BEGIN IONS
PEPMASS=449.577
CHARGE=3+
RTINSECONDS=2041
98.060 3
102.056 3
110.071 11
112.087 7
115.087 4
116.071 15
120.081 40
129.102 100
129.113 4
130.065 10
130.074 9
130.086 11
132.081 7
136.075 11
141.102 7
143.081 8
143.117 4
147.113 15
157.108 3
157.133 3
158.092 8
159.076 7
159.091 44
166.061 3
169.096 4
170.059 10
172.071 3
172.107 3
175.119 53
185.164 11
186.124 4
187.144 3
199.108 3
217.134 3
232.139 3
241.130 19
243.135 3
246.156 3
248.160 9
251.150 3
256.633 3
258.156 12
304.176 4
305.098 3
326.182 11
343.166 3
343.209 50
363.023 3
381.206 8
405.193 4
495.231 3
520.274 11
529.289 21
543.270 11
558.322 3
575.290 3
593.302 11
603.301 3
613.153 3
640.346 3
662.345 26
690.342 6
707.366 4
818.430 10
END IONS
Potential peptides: {"TRPMGFKWPAR": "confident"}
Chemical formula: C62H95N19O13S
Calculated mass: 1345.7077 Da
Matched intensity: 50%
Backbone bonds with an ion: 7 of 10
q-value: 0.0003
From protein: Trimethylamine monooxygenase (SAMN04488557_1893, A0A1I7NF14)
Identified fragments:
* 112.087 = imm(R-17)
* 120.081 = imm(F)
* 129.113 = imm(R)
* 141.102 = int. PA-28
* 157.108 = y1-18
* 158.092 = y1-17
* 159.091 = imm(W)
* 169.096 = int. PA
* 172.107 = y3(2+)
* 175.119 = y1
* 241.130 = b2-17
* 246.156 = y2
* 256.633 = y4-17(2+)
* 258.156 = b2
* 326.182 = y3-17
* 343.209 = y3
* 529.289 = y4
* 543.270 = b5
* 662.345 = a6
* 690.342 = b6
* 818.430 = b7

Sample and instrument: Sample species: Hyphomicrobium sp. MC8b. Sample details: strain: MC8b; material: cells; medium: mineral minimal medium; time: exponential phase; genome: PRJEB40967. Proteins were cut into peptides with trypsin. Spectra from Q Exactive HF.